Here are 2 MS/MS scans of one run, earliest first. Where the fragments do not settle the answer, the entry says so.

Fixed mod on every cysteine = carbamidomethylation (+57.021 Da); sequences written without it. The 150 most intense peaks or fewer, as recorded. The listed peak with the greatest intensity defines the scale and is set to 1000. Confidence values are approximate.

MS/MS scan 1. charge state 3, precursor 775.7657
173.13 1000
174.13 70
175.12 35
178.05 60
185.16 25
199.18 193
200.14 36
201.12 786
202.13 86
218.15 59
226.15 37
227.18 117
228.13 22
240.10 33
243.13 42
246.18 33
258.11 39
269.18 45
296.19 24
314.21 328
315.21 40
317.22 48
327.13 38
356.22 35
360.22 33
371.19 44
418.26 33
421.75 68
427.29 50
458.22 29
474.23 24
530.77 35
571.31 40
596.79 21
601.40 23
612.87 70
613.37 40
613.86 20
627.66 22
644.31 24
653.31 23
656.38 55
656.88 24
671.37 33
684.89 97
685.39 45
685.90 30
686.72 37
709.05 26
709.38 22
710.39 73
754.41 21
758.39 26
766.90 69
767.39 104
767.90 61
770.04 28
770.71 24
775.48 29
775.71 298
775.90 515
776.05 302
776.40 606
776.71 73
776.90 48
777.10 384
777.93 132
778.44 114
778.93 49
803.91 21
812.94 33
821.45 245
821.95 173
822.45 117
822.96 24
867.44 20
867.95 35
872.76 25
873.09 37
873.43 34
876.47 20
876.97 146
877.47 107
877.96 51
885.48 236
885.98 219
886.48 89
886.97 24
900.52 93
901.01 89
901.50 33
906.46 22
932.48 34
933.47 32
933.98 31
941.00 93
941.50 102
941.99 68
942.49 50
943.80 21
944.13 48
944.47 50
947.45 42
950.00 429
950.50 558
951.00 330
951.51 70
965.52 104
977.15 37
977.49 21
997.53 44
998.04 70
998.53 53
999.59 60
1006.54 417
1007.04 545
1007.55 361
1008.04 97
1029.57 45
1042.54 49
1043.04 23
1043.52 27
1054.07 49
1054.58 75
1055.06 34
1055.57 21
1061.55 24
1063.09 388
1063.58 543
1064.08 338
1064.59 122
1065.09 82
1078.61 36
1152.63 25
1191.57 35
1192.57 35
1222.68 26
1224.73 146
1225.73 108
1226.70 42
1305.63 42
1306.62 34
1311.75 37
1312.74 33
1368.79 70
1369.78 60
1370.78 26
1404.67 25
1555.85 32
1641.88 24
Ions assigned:
173.13  a2
174.13  a2 isotope
199.18  int. II-CO
200.14  y2-H2O
201.12  b2
202.13  b2 isotope
218.15  y2
226.15  int. PK
227.18  int. II
240.10  int. EQ-H2O
243.13  int. IE
258.11  int. EQ
296.19  b3-H2O
314.21  b3
315.21  b3 isotope
317.22  y3
356.22  int. IIE
371.19  int. IEQ
418.26  y4
427.29  b4
458.22  int. IEQS
612.87  y12++
613.37  y12++ isotope
613.86  y12++ 2nd isotope
656.38  y13++
656.88  y13++ isotope
671.37  y7
684.89  y14++
685.39  y14++ isotope
685.90  y14++ 2nd isotope
754.41  b7-NH3
777.93  y15++
778.44  y15++ isotope
812.94  y16-NH3++
821.45  y16++
821.95  y16++ isotope
822.45  y16++ 2nd isotope
822.96  y16++ 3rd isotope
867.95  b16-NH3++
876.47  b16++
876.97  y17-NH3++
877.47  y17-NH3++ isotope
885.48  y17++
885.98  y17++ isotope
886.48  y17++ 2nd isotope
900.52  y9
941.00  y18-H2O++
941.50  y18-H2O++ isotope
941.99  y18-H2O++ 2nd isotope
942.49  y18-H2O++ 3rd isotope
950.00  y18++
950.50  y18++ isotope
951.00  y18++ 2nd isotope
951.51  y18++ 3rd isotope
997.53  y19-H2O++
998.04  y19-NH3++
999.59  y10
1006.54  y19++
1007.04  y19++ isotope
1007.55  y19++ 2nd isotope
1054.07  y20-H2O++
1054.58  b20++
1063.09  y20++
1063.58  y20++ isotope
1064.08  y20++ 2nd isotope
1064.59  y20++ 3rd isotope
1224.73  y12
1225.73  y12 isotope
1311.75  y13
1312.74  y13 isotope
1368.79  y14
1369.78  y14 isotope
1370.78  y14 2nd isotope
1641.88  y16
Peptide call: TVIIEQSWGSPKVTKD(-18.01)GVTVAK - favoured; else TVIIEQSWGSPKVT(-18.01)KDGVTVAK - outside chance
Measured neutral mass: 2324.275 Da

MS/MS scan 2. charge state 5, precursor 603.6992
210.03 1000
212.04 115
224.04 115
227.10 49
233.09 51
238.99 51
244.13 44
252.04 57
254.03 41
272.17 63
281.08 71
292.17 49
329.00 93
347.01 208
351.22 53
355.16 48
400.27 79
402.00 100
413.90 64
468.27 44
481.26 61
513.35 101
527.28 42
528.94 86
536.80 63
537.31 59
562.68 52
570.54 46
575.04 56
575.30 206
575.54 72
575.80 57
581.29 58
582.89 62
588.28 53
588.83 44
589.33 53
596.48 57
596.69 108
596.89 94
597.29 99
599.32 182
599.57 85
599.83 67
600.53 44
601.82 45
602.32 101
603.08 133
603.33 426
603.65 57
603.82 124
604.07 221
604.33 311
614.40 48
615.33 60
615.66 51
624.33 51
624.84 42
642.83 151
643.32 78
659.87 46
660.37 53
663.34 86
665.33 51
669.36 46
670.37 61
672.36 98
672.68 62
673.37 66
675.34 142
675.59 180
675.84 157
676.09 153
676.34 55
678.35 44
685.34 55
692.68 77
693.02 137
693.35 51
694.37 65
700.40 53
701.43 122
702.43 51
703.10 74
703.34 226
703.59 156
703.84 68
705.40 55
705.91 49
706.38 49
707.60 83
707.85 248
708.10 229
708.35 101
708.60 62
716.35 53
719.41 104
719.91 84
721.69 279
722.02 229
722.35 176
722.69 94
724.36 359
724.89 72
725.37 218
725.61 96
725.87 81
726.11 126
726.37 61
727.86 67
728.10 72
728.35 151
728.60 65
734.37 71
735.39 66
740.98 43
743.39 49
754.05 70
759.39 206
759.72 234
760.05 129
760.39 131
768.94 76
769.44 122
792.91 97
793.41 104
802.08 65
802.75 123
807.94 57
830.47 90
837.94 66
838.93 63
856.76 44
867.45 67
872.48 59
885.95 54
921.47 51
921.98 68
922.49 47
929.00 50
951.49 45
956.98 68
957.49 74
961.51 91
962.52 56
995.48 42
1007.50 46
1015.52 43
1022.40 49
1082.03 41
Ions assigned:
272.17  y2
351.22  y6++
400.27  y3
481.26  y8++
513.35  y4
528.94  y14+++
536.80  y9-NH3++
588.83  y10++
589.33  y10++ isotope
614.40  y5
615.33  y11-H2O++
624.33  y11++
659.87  y12++
660.37  y12++ isotope
692.68  y18+++
693.02  y18+++ isotope
693.35  y18+++ 2nd isotope
701.43  y6
702.43  y6 isotope
721.69  y19+++
722.02  y19+++ isotope
722.35  y19+++ 2nd isotope
722.69  y19+++ 3rd isotope
728.35  b19+++
759.39  y20+++
759.72  y20+++ isotope
760.05  y20+++ 2nd isotope
760.39  y20+++ 3rd isotope
792.91  y14++
793.41  y14++ isotope
802.08  y21+++
830.47  y7
921.47  y16-H2O++
921.98  y16-NH3++
961.51  y8
962.52  y8 isotope
1082.03  y19++
Peptide call: NAEMYKLSSEQFHEAASKMESTIKPR with an M+2 precursor - probable
PTMs: none
Elemental formula: C129H206N36O43S2
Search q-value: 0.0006
Measured neutral mass: 3013.460 Da (M+2 peak)
Order not shown by the fragments: N1-Y5, S9-F12, H13-E14, S17-K18, P25-R26

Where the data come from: The study covers Homo sapiens and Mus musculus. Proteins were proteolysed with trypsin. Measured on Q Exactive.